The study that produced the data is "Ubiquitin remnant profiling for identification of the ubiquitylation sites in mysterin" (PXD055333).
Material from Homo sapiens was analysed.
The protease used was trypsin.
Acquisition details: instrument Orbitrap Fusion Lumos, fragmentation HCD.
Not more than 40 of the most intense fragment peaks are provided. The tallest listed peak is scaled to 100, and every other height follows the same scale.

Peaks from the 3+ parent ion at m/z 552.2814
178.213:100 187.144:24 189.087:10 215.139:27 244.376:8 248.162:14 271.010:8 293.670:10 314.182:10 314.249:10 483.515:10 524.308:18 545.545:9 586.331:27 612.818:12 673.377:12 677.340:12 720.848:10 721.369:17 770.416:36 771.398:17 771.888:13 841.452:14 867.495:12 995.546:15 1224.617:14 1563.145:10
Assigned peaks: 187.144 a_2+; 215.139 b_2+; 248.162 y_2+; 524.308 y_4+; 612.818 y_11++; 677.340 y_12++; 720.848 y_13++; 867.495 y_6+; 995.546 y_8+; 1224.617 y_11+
Peptide call: ITSEGGDGATK[GG]YITK 0.99
PTMs: a diglycine remnant of ubiquitin on K11
Mass error: +0.8 ppm
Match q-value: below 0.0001
From protein: Neurofilament medium polypeptide (NEFM, P07197)
Neutral mass: 1653.822 Da